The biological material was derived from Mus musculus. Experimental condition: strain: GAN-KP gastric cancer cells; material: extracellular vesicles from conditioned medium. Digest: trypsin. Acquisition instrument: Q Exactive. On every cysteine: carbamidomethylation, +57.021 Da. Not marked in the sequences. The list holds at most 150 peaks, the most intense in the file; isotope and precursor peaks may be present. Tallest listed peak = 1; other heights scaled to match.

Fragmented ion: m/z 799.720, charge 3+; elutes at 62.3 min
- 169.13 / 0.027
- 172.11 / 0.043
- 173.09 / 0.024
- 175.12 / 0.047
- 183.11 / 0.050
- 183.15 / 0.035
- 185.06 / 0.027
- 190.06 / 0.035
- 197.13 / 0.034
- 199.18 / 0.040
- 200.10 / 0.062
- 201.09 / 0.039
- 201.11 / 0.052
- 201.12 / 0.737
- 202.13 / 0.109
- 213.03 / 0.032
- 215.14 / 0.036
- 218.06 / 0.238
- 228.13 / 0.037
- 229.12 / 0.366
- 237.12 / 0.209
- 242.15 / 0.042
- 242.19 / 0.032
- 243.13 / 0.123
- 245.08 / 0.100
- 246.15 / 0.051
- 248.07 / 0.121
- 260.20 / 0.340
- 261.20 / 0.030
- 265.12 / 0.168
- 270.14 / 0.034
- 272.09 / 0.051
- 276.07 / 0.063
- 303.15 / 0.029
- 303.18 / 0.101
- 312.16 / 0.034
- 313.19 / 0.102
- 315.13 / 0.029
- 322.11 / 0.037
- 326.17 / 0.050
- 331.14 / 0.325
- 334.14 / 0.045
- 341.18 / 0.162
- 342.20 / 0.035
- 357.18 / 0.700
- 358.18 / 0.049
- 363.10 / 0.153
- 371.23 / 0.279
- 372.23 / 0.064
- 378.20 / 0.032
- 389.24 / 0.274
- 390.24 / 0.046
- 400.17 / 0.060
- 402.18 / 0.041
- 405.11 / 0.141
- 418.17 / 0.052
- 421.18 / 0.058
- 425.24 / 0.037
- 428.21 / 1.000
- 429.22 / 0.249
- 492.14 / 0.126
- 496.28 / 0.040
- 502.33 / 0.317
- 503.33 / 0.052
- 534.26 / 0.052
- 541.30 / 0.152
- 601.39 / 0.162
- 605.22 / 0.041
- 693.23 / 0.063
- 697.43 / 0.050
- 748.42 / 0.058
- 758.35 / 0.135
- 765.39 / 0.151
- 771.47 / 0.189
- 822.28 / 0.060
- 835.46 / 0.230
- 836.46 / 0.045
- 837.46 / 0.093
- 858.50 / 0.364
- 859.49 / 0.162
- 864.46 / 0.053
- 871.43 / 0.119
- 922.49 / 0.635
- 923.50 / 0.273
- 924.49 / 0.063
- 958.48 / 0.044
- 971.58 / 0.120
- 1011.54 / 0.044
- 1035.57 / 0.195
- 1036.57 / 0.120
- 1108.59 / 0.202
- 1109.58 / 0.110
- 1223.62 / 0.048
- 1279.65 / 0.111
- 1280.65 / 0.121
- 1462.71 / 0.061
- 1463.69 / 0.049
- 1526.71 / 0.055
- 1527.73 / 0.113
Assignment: DLQAICGLSCDELSSM(ox)VLELK
Match confidence: near certain, 99%
Modifications: oxidation on M16
Elemental formula: C99H169N25O37S3
Bonds covered: 15 of 20
Protein match: Thrombospondin-1 (Thbs1, P35441)
Protein positions: 265-285
Stretches of unproven order: D1-L2, C6-G7, S9-C10, D11-E12, L20-K21
Explained peaks:
- 172.11: internal QA-CO
- 190.06: internal CG-CO
- 200.10: internal QA
- 201.12: a2
- 202.13: a2 13C
- 215.14: internal EL-CO
- 218.06: internal CG
- 229.12: b2
- 242.15: internal LQ
- 242.19: y2-H2O
- 243.13: internal EL
- 245.08: internal DE
- 248.07: internal SC
- 260.20: y2
- 261.20: y2 13C
- 276.07: internal CD
- 313.19: internal LQA
- 322.11: internal SSM(ox)
- 331.14: internal ICG
- 334.14: internal SM(ox)V
- 342.20: internal VLE
- 357.18: b3
- 358.18: b3 13C
- 363.10: internal SCD
- 371.23: y3-H2O
- 372.23: y3-H2O 13C
- 389.24: y3
- 390.24: y3 13C
- 402.18: internal AICG
- 405.11: internal CDE
- 418.17: internal CGLS
- 421.18: internal SSM(ox)V
- 428.21: b4
- 429.22: b4 13C
- 492.14: internal SCDE
- 502.33: y4
- 503.33: y4 13C
- 541.30: b5
- 601.39: y5
- 748.42: y6
- 758.35: b7
- 835.46: y7
- 836.46: y7 13C
- 858.50: y8-CH4SO
- 859.49: y8-CH4SO 13C
- 871.43: b8
- 922.49: y8
- 923.50: y8 13C
- 924.49: y8 13C2
- 971.58: y9-CH4SO
- 1035.57: y9
- 1036.57: y9 13C
- 1279.65: y11
- 1280.65: y11 13C
- 1462.71: y13-CH4SO
- 1526.71: y13